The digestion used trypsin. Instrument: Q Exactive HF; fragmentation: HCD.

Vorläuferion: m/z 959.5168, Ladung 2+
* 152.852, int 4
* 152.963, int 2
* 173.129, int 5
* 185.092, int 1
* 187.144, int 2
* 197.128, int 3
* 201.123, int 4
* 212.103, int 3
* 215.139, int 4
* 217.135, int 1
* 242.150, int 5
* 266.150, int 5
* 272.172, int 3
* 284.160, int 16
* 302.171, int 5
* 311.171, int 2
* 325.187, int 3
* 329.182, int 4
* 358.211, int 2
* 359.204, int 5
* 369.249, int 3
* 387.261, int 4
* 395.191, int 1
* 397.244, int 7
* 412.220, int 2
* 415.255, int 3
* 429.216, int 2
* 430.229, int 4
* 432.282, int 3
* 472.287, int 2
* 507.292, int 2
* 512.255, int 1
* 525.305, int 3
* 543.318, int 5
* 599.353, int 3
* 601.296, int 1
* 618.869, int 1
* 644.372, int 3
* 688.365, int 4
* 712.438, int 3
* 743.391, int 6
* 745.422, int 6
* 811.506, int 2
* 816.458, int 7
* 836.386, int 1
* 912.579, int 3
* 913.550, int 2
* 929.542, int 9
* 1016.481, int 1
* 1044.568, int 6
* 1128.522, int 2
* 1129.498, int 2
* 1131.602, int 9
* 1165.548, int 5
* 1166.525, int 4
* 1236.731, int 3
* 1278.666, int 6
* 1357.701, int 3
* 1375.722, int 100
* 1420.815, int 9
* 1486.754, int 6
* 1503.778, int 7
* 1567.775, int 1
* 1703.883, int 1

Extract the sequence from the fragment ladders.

With a charge of 2+, the precursor at m/z 959.5168 amounts to 1917.019 Da as a neutral molecule.

y ladder, read from the C-terminal end, beginning with water plus a proton (19.018):
y2 272.172: +253.154 = perhaps P + R (order unknown)
y3 359.204: +87.032 = S
y4 472.287: +113.083 = L/I
y6 644.372: +172.085 = perhaps A + T (order unknown)
y7 745.422: +101.050 = T
y8 816.458: +71.036 = A
y9 929.542: +113.084 = L/I
y10 1044.568: +115.026 = D
y11 1131.602: +87.034 = S
y12 1278.666: +147.064 = F
y14 1503.778: +225.112 = perhaps P + Q (order unknown)
y16 1703.883: +200.105 = perhaps L/I + S, or T + V (order unknown)
MH+ minus the last y ion: 214.14 = perhaps L/I + T (order unknown)

b series (read from the N-terminus; start 1.007, a proton):
b2 215.139: +214.132 = perhaps L/I + T (order unknown)
b3 302.171: +87.032 = S
b4 415.255: +113.084 = L/I
b5 543.318: +128.063 = Q
b 1375.722: +832.404 = an unassigned stretch

From b 543.318, y 1278.666 and the neutral mass: 97.05 = P
From b 1375.722, y 644.372 and the neutral mass: 101.06 = T
From b 1375.722, y 472.287 and the neutral mass: 71.02 = A

Result: {214.132}SLQPFSDLATTALS{253.154}, incomplete where a mass is shown. Leu and Ile weigh the same, so both are written L.

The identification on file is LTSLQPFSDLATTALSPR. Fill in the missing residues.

Gap 214.132 -> LT (214.132)
Gap 253.154 -> PR (253.154)
Total: 1917.021 Da calculated, 1917.019 Da from the precursor.

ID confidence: secure
Peak assignments:
int. SL-CO: 173.129
int. SP: 185.092
a2: 187.144
b2-H2O: 197.128
int. SL: 201.123
b2: 215.139
int. LQ: 242.150
y2: 272.172
b3-H2O: 284.160
b3: 302.171
int. SLQ-H2O: 311.171
int. SLQ: 329.182
y3: 359.204
a4: 387.261
b4-H2O: 397.244
b4: 415.255
int. TSLQ: 430.229
y4: 472.287
b5-H2O: 525.305
b5: 543.318
y6: 644.372
y13++: 688.365
y14-H2O++: 743.391
y7: 745.422
y8: 816.458
y9: 929.542
y10: 1044.568
y11: 1131.602
y12: 1278.666
b13-H2O: 1357.701
b13: 1375.722
y14-NH3: 1486.754
y14: 1503.778
y16: 1703.883